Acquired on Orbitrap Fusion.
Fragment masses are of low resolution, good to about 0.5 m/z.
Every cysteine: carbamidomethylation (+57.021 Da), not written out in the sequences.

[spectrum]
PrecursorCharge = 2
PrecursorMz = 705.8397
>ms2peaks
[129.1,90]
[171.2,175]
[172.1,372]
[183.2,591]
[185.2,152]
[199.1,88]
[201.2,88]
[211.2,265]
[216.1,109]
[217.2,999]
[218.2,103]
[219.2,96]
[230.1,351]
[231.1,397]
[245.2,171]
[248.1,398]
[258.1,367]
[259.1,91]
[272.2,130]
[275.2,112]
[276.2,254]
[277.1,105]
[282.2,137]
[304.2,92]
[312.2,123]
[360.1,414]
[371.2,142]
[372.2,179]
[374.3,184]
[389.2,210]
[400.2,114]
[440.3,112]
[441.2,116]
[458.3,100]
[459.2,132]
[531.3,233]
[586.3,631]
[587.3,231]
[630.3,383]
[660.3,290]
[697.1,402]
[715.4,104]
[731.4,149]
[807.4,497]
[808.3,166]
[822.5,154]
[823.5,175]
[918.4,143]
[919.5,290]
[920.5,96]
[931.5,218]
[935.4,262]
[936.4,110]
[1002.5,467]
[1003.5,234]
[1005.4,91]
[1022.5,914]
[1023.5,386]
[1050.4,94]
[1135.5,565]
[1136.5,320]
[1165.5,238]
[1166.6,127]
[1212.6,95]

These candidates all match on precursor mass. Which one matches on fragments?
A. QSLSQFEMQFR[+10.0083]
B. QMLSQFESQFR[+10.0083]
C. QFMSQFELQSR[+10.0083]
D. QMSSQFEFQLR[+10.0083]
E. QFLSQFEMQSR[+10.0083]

E
Matches among the b and y ions: 2 for A, 2 for B, 6 for C, 1 for D and 11 for E.

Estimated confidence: 0.99
Fragment annotation:
y8: 1022.5
b5-H2O: 586.3
y9: 1135.5
y6: 807.4
prec-H2O++: 697.1
a2: 248.1
y8 isotope: 1023.5
b2-H2O: 258.1
y9 isotope: 1136.5
y5: 660.3
y7: 935.4
b2: 276.2
y4: 531.3
b3: 389.2
b3-NH3: 372.2
y6 isotope: 808.3
y1: 185.2
y7-NH3: 918.4
b3-H2O: 371.2
b4-NH3: 459.2
y2: 272.2
y3: 400.2
y7 isotope: 936.4
b4-H2O: 458.3
y8-NH3: 1005.4